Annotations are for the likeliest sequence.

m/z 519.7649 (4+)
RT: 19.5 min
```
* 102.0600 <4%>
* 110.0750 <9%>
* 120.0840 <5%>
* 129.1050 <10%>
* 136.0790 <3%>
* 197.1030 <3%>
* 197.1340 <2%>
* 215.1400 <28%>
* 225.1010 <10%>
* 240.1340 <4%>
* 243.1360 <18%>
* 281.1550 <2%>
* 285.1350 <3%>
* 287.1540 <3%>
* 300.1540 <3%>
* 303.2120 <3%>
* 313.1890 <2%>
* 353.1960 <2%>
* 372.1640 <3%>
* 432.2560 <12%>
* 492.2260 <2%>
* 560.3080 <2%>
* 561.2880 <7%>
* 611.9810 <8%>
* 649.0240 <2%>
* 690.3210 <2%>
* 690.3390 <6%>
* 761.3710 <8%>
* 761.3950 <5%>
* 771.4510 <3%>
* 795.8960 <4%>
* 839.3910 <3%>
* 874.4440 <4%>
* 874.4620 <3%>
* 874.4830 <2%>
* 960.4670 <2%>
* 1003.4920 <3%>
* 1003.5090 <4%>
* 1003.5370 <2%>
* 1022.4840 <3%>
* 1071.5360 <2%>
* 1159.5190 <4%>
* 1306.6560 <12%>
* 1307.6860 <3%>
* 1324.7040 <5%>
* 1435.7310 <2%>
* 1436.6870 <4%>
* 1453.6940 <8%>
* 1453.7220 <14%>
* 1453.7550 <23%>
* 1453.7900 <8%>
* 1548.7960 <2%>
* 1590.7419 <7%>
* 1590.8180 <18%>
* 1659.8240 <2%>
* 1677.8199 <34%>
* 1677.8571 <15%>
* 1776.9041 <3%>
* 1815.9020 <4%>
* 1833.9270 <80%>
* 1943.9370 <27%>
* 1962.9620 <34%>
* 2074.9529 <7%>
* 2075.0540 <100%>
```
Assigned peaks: a2 = 215.14, b2 = 243.14, y4 2+ = 281.16, int. HF = 285.14, b3 = 300.15, int. SHF = 372.16, y3 = 432.26, y4 = 561.29, y15 3+ = 611.98, y5 = 690.34, y6 = 761.37, y12 2+ = 795.90, y7 = 874.46, y8 = 1003.51, y10 = 1306.66, y11-H2O = 1435.73, y11 = 1453.76, y12 = 1590.82, y13-H2O = 1659.82, y13 = 1677.82, y14 = 1776.90, y15-H2O = 1815.90, y15 = 1833.93, y16 = 1962.96
Suggested sequence: LEGVSHFFRELAEEKRE
Certainty: firm, 99%
Modified residues: none
Explained intensity: 52%
Backbone bonds with an ion: 13 of 16
Protein match: Ferritin light chain (FTL, P02792)
Residues: 45-61

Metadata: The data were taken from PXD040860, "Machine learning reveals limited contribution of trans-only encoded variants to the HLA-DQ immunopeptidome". Source species: Homo sapiens. Sample conditions: run type: fraction series; strain: IHW09072; material: HLA-homozygous B lymphoblastoid cells; medium: RPMI with 15% fetal bovine serum and sodium pyruvate; extract: HLA-DQ-bound peptides (SPVL3 antibody affinity eluate); fraction: RP-HPLC fraction 23. The peptides were analyzed without enzymatic digestion. Spectra from TripleTOF 5600.